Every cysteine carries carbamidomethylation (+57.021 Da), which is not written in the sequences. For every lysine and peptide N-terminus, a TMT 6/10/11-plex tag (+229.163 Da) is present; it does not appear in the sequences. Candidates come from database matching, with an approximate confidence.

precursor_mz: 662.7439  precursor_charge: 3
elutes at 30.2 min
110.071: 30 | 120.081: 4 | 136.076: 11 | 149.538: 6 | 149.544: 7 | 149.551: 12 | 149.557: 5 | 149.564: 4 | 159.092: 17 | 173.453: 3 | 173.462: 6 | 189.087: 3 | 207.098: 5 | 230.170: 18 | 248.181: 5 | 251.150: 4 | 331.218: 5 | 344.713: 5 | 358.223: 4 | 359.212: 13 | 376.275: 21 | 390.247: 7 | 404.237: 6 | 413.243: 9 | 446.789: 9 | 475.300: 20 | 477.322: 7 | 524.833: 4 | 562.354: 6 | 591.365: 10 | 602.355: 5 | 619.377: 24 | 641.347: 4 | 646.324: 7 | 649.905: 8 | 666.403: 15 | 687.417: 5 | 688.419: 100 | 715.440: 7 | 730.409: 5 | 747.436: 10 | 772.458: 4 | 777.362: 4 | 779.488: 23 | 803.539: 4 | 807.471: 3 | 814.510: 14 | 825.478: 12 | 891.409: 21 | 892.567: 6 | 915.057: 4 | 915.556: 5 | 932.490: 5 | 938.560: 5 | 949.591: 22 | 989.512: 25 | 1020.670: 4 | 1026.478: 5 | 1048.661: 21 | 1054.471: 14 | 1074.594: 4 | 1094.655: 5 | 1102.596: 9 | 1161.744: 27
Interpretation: EPPLLLGVLHPNTK, 0.99
Chemical formula: C87[13C]8H158N20[15N]2O23 | Calculated monoisotopic mass: 1985.2079 Da | Share of listed intensity explained: 56% | Cleavages seen: 11 of 13 | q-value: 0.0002 | Protein: Adipocyte plasma membrane-associated protein (APMAP, Q9HDC9) | Location: 74-87 | Precursor neutral mass: 1985.210 Da | Stretches of unproven order: P2-L4
Ion assignments: y1+ +K 376.275; y2+ +T 477.322; y3+ +N 591.365; y4+ +P 688.419; y4++ 344.713; y5+ +H 825.478; y5++ 413.243; y6+ +L 938.560; y8+ +GV 1094.655; y13++ 814.510; b1+ +E 359.212; b4+ +PPL 666.403; b5+ +L 779.488; b6+ +L 892.567; b7+ +G 949.591; b8+ +V 1048.661; b9+ +L 1161.744; b10++ +H 649.905; y5-H2O+ 807.471; y5-H2O++ 404.237; a1+ 331.218; a8+ 1020.670; internal-LH 251.150; immonium H 110.071; tag ion 230.170

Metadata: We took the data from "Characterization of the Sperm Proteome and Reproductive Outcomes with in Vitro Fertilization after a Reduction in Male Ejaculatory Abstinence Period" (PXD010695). The material is from Homo sapiens. Experimental condition: material: sperm from semen; clinical group: normal. The sample was digested using trypsin. Fragmentation by HCD; spectra measured on Orbitrap Fusion.